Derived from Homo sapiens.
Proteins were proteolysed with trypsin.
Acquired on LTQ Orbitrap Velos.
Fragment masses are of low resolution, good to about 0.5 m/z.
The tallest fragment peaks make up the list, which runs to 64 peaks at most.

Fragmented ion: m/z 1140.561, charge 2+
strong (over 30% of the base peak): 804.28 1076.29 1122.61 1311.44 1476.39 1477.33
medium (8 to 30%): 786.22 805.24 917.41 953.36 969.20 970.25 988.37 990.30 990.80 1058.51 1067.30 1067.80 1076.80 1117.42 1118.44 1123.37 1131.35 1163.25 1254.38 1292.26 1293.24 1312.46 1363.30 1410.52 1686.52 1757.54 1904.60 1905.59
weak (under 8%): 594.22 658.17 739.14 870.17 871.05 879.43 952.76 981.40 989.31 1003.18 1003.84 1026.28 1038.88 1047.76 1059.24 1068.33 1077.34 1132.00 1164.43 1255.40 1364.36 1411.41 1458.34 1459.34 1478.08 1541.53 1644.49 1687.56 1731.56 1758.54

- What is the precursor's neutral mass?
  M = (m/z − 1.00728) × 2 = 2279.107 Da.

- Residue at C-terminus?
  K, lysine.

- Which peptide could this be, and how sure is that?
  KGDTFSCMVGHEALPLAFTQK (0.99)

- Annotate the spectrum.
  {"y5": 594.22, "y7": 804.28, "y8": 917.41, "y9": 988.37, "y10": 1117.42, "y11": 1254.38, "y12": 1311.44, "y13": 1410.52, "y14": 1541.53, "y15": 1644.49, "y16": 1731.56, "y18(2+)": 990.30, "y19(2+)": 1047.76, "y20(2+)": 1076.29, "b7": 739.14, "b8": 870.17, "b9": 969.20, "b10": 1026.28, "b11": 1163.25, "b12": 1292.26, "b13": 1363.30, "b14": 1476.39, "b16": 1686.52, "b17": 1757.54, "b18": 1904.60, "b18(2+)": 952.76, "y7-H2O": 786.22, "y18-H2O(2+)": 981.40, "y19-H2O(2+)": 1038.88, "b14-H2O": 1458.34, "b14-NH3": 1459.34, "b20(2+) or y20-H2O(2+)": 1067.30, "parent-H2O(2+)": 1131.35, "y7+i": 805.24, "b8+i": 871.05, "b9+i": 970.25, "y9+i": 989.31, "y10+i": 1118.44, "b11+i": 1164.43, "y11+i": 1255.40, "b12+i": 1293.24, "y12+i": 1312.46, "b13+i": 1364.36, "y13+i": 1411.41, "b14+i": 1477.33, "b16+i": 1687.56, "b17+i": 1758.54, "b18+i": 1905.59}

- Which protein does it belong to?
  Immunoglobulin heavy constant alpha 1 (IGHA1, P01876), residues 307 to 327.

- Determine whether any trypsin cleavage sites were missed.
  1 in total, after K1.

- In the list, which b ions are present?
  b7, b8, b9, b10, b11, b12, b13, b14, b16, b17 and b18.

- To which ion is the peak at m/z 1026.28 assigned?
  Peak at m/z 1026.28, assigned b10: the first 10 residues (KGDTFSCMVG), charge 1+.